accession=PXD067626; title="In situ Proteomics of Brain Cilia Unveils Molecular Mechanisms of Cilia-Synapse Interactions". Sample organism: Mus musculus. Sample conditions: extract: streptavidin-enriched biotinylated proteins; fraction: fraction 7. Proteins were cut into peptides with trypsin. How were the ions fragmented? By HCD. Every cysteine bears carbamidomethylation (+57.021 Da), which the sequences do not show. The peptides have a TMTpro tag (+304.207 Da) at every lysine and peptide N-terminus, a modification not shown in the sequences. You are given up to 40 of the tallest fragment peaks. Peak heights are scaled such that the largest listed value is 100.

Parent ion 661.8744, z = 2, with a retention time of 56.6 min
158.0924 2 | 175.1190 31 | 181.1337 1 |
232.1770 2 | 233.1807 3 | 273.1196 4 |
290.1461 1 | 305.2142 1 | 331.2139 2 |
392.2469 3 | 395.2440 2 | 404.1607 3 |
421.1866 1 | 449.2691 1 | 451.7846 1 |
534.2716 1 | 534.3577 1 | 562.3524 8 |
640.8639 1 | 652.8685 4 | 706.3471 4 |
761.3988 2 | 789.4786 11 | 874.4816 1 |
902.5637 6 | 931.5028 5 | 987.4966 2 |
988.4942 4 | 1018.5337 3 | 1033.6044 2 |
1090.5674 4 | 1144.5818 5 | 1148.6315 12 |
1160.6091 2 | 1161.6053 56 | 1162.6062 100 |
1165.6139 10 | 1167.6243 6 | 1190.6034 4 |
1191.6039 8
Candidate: SGLVQLMDR (very high, 99%)
Formula: C50[13C]7H100N14[15N]2O17S
Calculated monoisotopic mass: 1321.7349 Da
Intensity explained: 31%
Bonds covered: 7 of 8
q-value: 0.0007
Source protein: HECT domain E3 ubiquitin protein ligase 4 (Hectd4, E9Q2E4)
Protein positions: 1712-1720
Protein's organism: Mus musculus
Observed mass: 1321.734 Da
Residues the ladder does not order: V4-Q5
Peak identities: 158.0924 -> y1-NH3 | 175.1190 -> y1 | 273.1196 -> y2-NH3 | 290.1461 -> y2 | 305.2142 -> tag ion | 392.2469 -> b1 | 404.1607 -> y3-NH3 | 421.1866 -> y3 | 449.2691 -> b2 | 534.2716 -> y4 | 534.3577 -> a3 | 562.3524 -> b3 | 652.8685 -> p-H2O 2+ | 761.3988 -> y6 | 789.4786 -> b5 | 874.4816 -> y7 | 902.5637 -> b6 | 931.5028 -> y8 | 1033.6044 -> b7 | 1148.6315 -> b8